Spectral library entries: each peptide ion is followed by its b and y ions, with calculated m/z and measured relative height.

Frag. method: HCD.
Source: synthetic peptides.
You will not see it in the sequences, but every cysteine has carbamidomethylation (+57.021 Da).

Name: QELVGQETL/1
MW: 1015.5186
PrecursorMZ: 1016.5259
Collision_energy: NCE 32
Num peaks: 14
132.102 5 y1
233.150 8 y2
258.108 80 b2
362.192 6 y3
371.193 100 b3
470.261 19 b4
490.251 3 y4
527.282 17 b5
547.272 4 y5
646.341 8 y6
655.341 6 b6
759.425 5 y7
784.384 5 b7
885.431 3 b8

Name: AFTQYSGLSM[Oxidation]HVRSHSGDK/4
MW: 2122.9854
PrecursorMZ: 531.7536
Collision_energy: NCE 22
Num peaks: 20
147.113 10 y1
219.113 30 b2
320.160 5 b3
419.532 4 y11^3+
448.219 4 b4
505.244 19 y14^3+
511.760 11 y9^2+
559.599 40 y15^3+
602.285 20 y16^3+
602.618 11 b16^3+
611.282 6 b5
621.625 4 b17^3+
628.794 11 y11^2+
630.284 16 y6
635.967 100 y17^3+
659.967 4 b18^3+
685.336 9 y12^2+
713.846 14 y13^2+
757.362 14 y14^2+
838.894 28 y15^2+

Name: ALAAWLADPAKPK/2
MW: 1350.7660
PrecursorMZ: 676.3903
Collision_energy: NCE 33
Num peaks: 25
147.113 10 y1
185.128 56 b2
244.166 46 y2
256.166 83 b3
327.203 35 b4
372.261 11 y3
420.253 2 y8^2+
443.298 2 y4
513.282 35 b5
513.293 35 y9^2+
540.350 100 y5
548.811 8 y10^2+
554.811 1 b11^2+
584.330 12 y11^2+
626.366 11 b6
640.872 2 y12^2+
655.377 18 y6
697.403 3 b7
726.414 55 y7
812.430 4 b8
839.499 58 y8
1025.578 44 y9
1096.615 19 y10
1108.615 2 b11
1167.652 15 y11

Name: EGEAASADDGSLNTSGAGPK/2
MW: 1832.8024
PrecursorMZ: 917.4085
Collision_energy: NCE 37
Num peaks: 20
147.113 9 y1
187.071 87 b2
244.166 47 y2
301.187 100 y3
316.114 61 b3
372.224 45 y4
387.151 24 b4
429.246 89 y5
458.188 7 b5
516.278 83 y6
617.325 62 y7
731.368 63 y8
844.452 36 y9
931.484 18 y10
988.506 65 y11
1103.533 27 y12
1218.560 50 y13
1289.597 32 y14
1376.629 39 y15
1447.666 17 y16

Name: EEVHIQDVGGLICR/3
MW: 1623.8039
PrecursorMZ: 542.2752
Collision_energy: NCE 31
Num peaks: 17
175.119 17 y1
224.620 2 y3^2+
281.163 2 y4^2+
335.150 25 y2
338.184 2 y6^2+
448.234 50 y3
495.220 13 b4
561.318 66 y4
608.304 11 b5
618.339 36 y5
675.361 100 y6
736.362 2 b6
774.429 5 y7
851.389 18 b7
889.456 6 y8
950.458 2 b8
1064.501 3 b10

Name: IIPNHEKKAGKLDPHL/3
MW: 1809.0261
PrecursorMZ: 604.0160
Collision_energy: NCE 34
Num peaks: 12
132.102 3 y1
227.175 11 b2
269.161 30 y2
366.214 100 y3
686.888 9 y12^2+
722.917 5 b13^2+
743.910 6 y13^2+
779.441 5 y7
792.436 46 y14^2+
850.478 5 y8
978.573 4 y9
1106.668 5 y10

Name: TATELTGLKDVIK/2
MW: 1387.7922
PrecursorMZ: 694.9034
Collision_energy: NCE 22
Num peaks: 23
147.113 43 y1
173.092 16 b2
260.197 16 y2
274.140 9 b3
359.265 26 y3
403.182 21 b4
474.292 13 y4
516.266 17 b5
558.337 18 y10^2+
565.309 11 b11^2+
602.387 16 y5
608.861 100 y11^2+
617.314 10 b6
644.380 7 y12^2+
772.493 44 y7
787.420 10 b8
873.540 60 y8
986.624 29 y9
1030.542 20 b10
1115.667 16 y10
1129.610 20 b11
1216.715 14 y11
1242.694 46 b12